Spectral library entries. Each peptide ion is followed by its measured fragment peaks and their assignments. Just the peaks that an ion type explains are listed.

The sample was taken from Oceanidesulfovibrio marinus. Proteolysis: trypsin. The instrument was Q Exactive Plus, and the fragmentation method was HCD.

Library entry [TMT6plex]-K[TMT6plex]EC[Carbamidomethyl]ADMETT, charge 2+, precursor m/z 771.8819
120.065; 5 <y1>
203.102; 8 <y2-H2O>
221.113; 8 <y2>
230.170; 8 <tag ion>
231.097; 1 <internal-ET>
261.089; 1 <internal-ME>
474.272; 5 <b4++>
531.785; 100 <b5++>
587.427; 3 <b1>
597.306; 27 <b6++>
661.827; 78 <b7++>
703.345; 14 <b8-H2O++>
712.351; 35 <b8++>
716.468; 2 <b2>
762.876; 16 <precursor-H2O++>
947.535; 1 <b4>
1062.564; 7 <b5>
1193.605; 3 <b6>
1294.652; 1 <a7>
1322.644; 5 <b7>
Conf.: almost certain

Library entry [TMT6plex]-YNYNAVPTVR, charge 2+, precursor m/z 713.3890
158.092; 7 <y1-NH3>
175.119; 100 <y1>
181.097; 11 <internal-PT-H2O>
199.107; 11 <internal-PT>
230.170; 99 <tag ion>
257.160; 13 <y2-NH3>
274.187; 9 <y2>
365.238; 22 <a1>
393.233; 39 <b1>
455.260; 50 <y4-NH3>
472.287; 42 <y4>
507.276; 22 <b2>
571.354; 9 <y5>
642.343; 8 <a3>
642.396; 14 <y6>
670.339; 12 <b3>
704.382; 16 <precursor-H2O++>
704.877; 49 <precursor-NH3++>
756.436; 15 <y7>
784.381; 18 <b4>
827.422; 6 <a5>
855.419; 55 <b5>
919.500; 12 <y8>
926.494; 10 <a6>
954.487; 73 <b6>
1033.542; 33 <y9>
1152.586; 8 <b8>
1251.650; 8 <b9>
Conf.: almost certain

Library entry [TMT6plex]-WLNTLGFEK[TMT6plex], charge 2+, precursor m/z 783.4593
120.081; 11 <imm(F)>
159.091; 7 <imm(W)>
230.170; 100 <tag ion>
376.275; 47 <y1>
388.254; 12 <a1>
416.249; 42 <b1>
501.337; 3 <a2>
505.317; 13 <y2>
529.333; 21 <b2>
643.377; 13 <b3>
652.386; 5 <y3>
709.408; 28 <y4>
744.423; 13 <b4>
774.454; 9 <precursor-H2O++>
774.949; 21 <precursor-NH3++>
822.493; 13 <y5>
829.514; 3 <a5>
857.506; 11 <b5>
914.531; 5 <b6>
923.540; 9 <y6>
1037.585; 15 <y7>
1150.665; 17 <y8>
1190.644; 7 <b8>
Conf.: almost certain

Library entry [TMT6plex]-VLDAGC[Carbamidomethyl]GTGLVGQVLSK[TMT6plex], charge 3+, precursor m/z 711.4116
101.071; 6 <imm(Q)>
133.043; 5 <imm(C(cam))>
157.097; 5 <internal-VG>
185.165; 4 <internal-LV-CO>
186.087; 20 <internal-GQ>
213.159; 5 <internal-LV>
228.134; 5 <internal-QV>
230.170; 24 <tag ion>
285.155; 26 <internal-VGQ>
376.275; 62 <y1>
442.322; 4 <b2>
463.307; 78 <y2>
557.347; 9 <b3>
564.307; 6 <y15+++>
576.391; 100 <y3>
628.387; 7 <b4>
675.459; 30 <y4>
685.406; 9 <b5>
803.518; 7 <y5>
843.512; 5 <y6-NH3>
845.439; 10 <b6>
860.539; 45 <y6>
902.460; 8 <b7>
959.607; 11 <y7>
975.517; 4 <a8>
1003.508; 7 <b8>
1060.528; 41 <b9>
1173.613; 24 <b10>
1272.678; 8 <b11>
Conf.: almost certain